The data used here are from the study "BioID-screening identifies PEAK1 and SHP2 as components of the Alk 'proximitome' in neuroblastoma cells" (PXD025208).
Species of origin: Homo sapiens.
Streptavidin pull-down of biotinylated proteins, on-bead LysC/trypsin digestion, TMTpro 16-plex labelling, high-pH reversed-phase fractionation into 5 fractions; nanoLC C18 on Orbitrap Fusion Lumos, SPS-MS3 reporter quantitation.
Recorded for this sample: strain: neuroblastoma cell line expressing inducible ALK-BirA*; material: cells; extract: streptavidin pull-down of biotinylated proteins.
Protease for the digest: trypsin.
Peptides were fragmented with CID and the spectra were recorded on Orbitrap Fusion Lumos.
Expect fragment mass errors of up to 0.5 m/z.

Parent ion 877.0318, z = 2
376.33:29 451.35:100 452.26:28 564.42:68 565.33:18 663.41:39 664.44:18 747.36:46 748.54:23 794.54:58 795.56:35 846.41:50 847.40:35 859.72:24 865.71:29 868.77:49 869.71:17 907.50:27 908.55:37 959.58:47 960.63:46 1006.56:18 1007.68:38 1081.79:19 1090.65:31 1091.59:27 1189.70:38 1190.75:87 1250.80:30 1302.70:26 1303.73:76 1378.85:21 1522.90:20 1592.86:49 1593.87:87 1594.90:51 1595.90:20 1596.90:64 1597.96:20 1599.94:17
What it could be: {"[+304.2071]-AQQDVIMVLK[+304.2071]": 0.99}
PTMs: a TMTpro tag on the N-terminus and a TMTpro tag on K10; Share of listed intensity explained: 49%; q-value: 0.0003; From protein: Lipopolysaccharide-responsive and beige-like anchor protein (LRBA, P50851); Location: 2504-2513; Taxon: Homo sapiens; Neutral mass: 1752.049 Da; Order taken from the database: Q2-D4
Annotated peaks: 451.35 (y1), 564.42 (y2), 794.54 (y4), 846.41 (b5), 959.58 (b6), 747.36 (b4), 663.41 (y3), 1189.70 (b8), 795.56 (y4 13C), 847.40 (b5 13C), 1090.65 (b7), 376.33 (b1), 452.26 (y1 13C), 1091.59 (b7 13C), 907.50 (y5), 1302.70 (b9), 748.54 (b4 13C), 664.44 (y3 13C), 1006.56 (y6), 565.33 (y2 13C)